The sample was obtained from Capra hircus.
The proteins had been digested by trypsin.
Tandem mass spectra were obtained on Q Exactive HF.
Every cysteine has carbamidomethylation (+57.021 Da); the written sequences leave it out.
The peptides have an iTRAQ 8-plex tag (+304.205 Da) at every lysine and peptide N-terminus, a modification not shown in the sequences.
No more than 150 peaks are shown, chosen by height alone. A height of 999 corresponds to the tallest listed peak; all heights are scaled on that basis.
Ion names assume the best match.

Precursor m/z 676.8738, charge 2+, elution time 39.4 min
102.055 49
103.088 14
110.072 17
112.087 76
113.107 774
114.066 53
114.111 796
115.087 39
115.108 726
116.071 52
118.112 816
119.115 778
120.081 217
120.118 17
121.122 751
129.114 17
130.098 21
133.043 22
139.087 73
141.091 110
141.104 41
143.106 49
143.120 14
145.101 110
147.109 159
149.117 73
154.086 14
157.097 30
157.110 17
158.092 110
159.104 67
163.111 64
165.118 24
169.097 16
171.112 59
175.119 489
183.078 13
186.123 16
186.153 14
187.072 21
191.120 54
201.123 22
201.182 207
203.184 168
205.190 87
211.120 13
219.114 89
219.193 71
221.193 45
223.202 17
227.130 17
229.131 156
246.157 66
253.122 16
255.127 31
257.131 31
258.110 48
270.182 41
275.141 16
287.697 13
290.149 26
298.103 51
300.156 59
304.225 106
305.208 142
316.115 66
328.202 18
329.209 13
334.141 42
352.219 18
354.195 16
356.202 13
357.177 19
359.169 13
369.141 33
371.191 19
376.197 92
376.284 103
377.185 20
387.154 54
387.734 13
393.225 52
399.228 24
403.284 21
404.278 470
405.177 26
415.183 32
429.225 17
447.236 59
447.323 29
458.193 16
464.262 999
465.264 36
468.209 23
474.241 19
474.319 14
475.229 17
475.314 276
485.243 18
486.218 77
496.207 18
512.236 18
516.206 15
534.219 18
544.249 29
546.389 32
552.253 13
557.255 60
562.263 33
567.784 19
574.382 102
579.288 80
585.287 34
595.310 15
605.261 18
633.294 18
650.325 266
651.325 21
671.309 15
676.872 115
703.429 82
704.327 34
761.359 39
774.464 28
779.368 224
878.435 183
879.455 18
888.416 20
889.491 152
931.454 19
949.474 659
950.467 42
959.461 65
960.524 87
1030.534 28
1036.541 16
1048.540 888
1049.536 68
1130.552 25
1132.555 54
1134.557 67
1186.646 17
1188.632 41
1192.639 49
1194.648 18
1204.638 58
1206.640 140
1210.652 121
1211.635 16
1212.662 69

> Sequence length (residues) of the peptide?
10 residues long.

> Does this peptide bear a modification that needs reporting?
Modifications to report: none.

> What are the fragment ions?
175.119 = y1; 246.157 = y2; 393.225 = y3; 464.262 = y4; 579.288 = y5; 290.149 = y5^2; 650.325 = y6; 779.368 = y7; 878.435 = y8; 949.474 = y9; 404.278 = b1; 475.314 = b2; 574.382 = b3; 703.429 = b4; 774.464 = b5; 889.491 = b6; 960.524 = b7; 158.092 = y1-NH3; 229.131 = y2-NH3; 376.197 = y3-NH3; 447.236 = y4-NH3; 562.263 = y5-NH3; 633.294 = y6-NH3; 761.359 = y7-H2O; 931.454 = y9-H2O; 376.284 = a1; 447.323 = a2; 546.389 = a3; 676.872 = p^2; 171.112 = internal AV; 187.072 = internal AD; 191.120 = internal AF-CO; 219.114 = internal AF; 258.110 = internal ADA; 298.103 = internal EAD-H2O; 300.156 = internal AVE; 316.115 = internal EAD; 334.141 = internal DAF; 371.191 = internal AVEA; 387.154 = internal EADA; 405.177 = internal ADAF; 415.183 = internal VEAD; 102.055 = imm. E; 112.087 = imm. R-NH3; 129.114 = imm. R; 113.107 = reporter ion; 114.111 = reporter ion; 115.108 = reporter ion; 118.112 = reporter ion; 119.115 = reporter ion; 120.118 = reporter ion; 121.122 = reporter ion; 465.264 = y4 isotope; 651.325 = y6 isotope

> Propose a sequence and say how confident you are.
VAVEADAFAR
Match probability: 0.99

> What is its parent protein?
Ig-like domain-containing protein (A0A8C2RLD3), residues 284 to 293 (not unique: other genes encoding it, 1).

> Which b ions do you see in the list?
b1, b2, b3, b4, b5, b6 and b7.

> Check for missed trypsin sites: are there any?
No missed cleavages.

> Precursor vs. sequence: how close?
The m/z calculates to 676.8774, so the error is -5.3 ppm.